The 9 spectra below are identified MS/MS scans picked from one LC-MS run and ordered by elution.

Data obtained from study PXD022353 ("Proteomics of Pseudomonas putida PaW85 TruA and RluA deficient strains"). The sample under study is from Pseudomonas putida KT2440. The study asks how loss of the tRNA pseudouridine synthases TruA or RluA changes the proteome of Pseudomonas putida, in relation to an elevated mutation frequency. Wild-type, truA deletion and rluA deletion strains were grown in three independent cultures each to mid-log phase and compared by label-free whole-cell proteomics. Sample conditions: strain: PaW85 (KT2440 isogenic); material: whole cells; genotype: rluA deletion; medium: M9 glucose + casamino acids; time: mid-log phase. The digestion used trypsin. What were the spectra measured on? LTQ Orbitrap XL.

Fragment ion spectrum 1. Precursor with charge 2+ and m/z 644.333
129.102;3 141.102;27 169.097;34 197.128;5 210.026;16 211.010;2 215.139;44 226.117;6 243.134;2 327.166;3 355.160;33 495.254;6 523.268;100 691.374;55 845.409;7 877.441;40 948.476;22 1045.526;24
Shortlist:
- ELPAGEPVGYGAK | 90%
Mods: none; Calculated mass: 1286.6507 Da; Cleavages seen: 5 of 12
Peak labels: 495.254 [y5] | 691.374 [y7] | 877.441 [y9] | 948.476 [y10] | 1045.526 [y11] | 523.268 [y11++] | 243.134 [b2] | 129.102 [y1-H2O] | 215.139 [a2] | 141.102 [internal-PA-CO] | 169.097 [internal-PA] | 197.128 [internal-PV] | 226.117 [internal-PAG] | 355.160 [internal-PAGE]

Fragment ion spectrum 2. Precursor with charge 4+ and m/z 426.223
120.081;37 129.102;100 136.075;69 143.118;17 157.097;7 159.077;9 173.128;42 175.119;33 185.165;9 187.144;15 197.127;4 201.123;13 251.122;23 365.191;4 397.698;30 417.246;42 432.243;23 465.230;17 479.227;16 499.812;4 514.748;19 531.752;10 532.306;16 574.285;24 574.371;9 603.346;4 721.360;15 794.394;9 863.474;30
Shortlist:
- HRLSNEGYAASVLER | 90%
Mods: none; Calculated mass: 1700.8594 Da; Cleavages seen: 6 of 14
Peak labels: 175.119 [y1] | 417.246 [y3] | 603.346 [y5] | 794.394 [b7] | 397.698 [b7++] | 479.227 [b8++] | 514.748 [b9++] | 136.075 [imm. Y]

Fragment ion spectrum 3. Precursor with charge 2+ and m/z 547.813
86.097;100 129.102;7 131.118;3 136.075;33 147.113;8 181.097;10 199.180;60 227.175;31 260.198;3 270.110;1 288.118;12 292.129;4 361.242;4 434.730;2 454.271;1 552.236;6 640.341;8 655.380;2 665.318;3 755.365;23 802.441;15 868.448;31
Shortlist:
- LLIDADHLGK | 99%
Mods: none; Calculated mass: 1093.6132 Da; Cleavages seen: 5 of 9
Peak labels: 147.113 [y1] | 454.271 [y4] | 640.341 [y6] | 755.365 [y7] | 868.448 [y8] | 434.730 [y8++] | 227.175 [b2] | 129.102 [y1-H2O] | 199.180 [a2] | 86.097 [imm. L/I]

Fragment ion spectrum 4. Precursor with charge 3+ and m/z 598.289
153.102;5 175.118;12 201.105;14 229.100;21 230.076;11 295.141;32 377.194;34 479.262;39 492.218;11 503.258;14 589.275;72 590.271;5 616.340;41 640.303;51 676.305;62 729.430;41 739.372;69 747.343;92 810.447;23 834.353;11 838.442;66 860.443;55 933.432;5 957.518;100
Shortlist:
- GGDLNYDVVIASPDAMR | 99%
Mods: none; Calculated mass: 1791.8461 Da; Cleavages seen: 9 of 16
Peak labels: 175.118 [y1] | 377.194 [y3] | 492.218 [y4] | 589.275 [y5] | 295.141 [y5++] | 676.305 [y6] | 747.343 [y7] | 230.076 [b3] | 834.353 [b8] | 933.432 [b9]

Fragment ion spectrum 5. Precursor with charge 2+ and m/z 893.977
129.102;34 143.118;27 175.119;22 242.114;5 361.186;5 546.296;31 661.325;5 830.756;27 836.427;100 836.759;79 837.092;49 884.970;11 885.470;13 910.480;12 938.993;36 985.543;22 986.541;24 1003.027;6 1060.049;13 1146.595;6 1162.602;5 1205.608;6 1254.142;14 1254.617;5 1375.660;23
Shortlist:
- KGLINDMQLIDSVGQR | 90%
Mods: none; Calculated mass: 1785.9407 Da; Cleavages seen: 5 of 15
Peak labels: 175.119 [y1] | 546.296 [y5] | 661.325 [y6] | 1146.595 [y10] | 1375.660 [y12] | 884.970 [parent-H2O++] | 885.470 [parent-NH3++]

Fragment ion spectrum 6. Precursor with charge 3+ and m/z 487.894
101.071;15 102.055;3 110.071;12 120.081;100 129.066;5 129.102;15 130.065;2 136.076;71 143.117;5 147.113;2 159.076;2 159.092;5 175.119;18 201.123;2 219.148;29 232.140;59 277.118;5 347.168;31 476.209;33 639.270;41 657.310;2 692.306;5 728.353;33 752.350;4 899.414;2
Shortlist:
- GAGTFEFLYEDGR | 99%
Mods: none; Calculated mass: 1460.6572 Da; Cleavages seen: 7 of 12
Peak labels: 175.119 [y1] | 232.140 [y2] | 347.168 [y3] | 476.209 [y4] | 639.270 [y5] | 752.350 [y6] | 129.066 [b2] | 692.306 [b7-H2O] | 101.071 [a2] | 159.076 [internal-GT] | 277.118 [internal-FE] | 102.055 [imm. E] | 120.081 [imm. F] | 136.076 [imm. Y]

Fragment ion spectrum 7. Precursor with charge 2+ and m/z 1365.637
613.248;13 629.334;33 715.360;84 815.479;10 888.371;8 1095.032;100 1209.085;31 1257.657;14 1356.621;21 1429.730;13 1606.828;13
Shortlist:
- [-17.0265]-QSDLDAFGAVAQDGDQAGADRLVSQGR | 90%
Mods: cyclisation to pyroglutamate on the N-terminus; Calculated mass: 2729.2641 Da; Cleavages seen: 7 of 26
Peak labels: 815.479 [y7] | 1257.657 [y12] | 1429.730 [y14] | 715.360 [y14++] | 1095.032 [y22++] | 1209.085 [y24++] | 613.248 [b6] | 888.371 [b9] | 1356.621 [parent-H2O++]

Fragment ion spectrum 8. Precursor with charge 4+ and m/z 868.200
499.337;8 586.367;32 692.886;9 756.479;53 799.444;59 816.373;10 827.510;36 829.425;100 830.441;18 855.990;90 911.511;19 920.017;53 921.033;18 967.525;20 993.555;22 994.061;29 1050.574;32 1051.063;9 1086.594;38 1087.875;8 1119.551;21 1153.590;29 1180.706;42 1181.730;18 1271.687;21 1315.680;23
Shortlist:
- LPGSRVEVEGEGC[+57.0215]NFQLNVISDELAGLSPVKR | 90%
Mods: carbamidomethylation on C13; Calculated mass: 3468.7671 Da; Cleavages seen: 14 of 31
Peak labels: 499.337 [y4] | 586.367 [y5] | 756.479 [y7] | 827.510 [y8] | 1271.687 [y12] | 692.886 [y13++] | 799.444 [y15++] | 855.990 [y16++] | 920.017 [y17++] | 993.555 [y18++] | 1050.574 [y19++] | 1119.551 [y31+++] | 967.525 [b9] | 1153.590 [b11] | 816.373 [b15++] | 911.511 [y17-NH3++] | 994.061 [y18++ isotope]

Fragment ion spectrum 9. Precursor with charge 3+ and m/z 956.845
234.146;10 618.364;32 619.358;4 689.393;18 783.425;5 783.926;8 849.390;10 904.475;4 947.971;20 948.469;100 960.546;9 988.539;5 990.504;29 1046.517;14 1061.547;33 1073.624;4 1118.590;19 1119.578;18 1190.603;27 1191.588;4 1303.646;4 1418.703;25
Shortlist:
- KKNSELLFIYTIDLEASNEAELLSK | 90%
Mods: none; Calculated mass: 2867.5168 Da; Cleavages seen: 8 of 24
Peak labels: 234.146 [y2] | 990.504 [y9] | 1061.547 [y10] | 1190.603 [y11] | 1418.703 [y13] | 960.546 [b8] | 1073.624 [b9] | 783.425 [b13++] | 783.926 [b13++ isotope]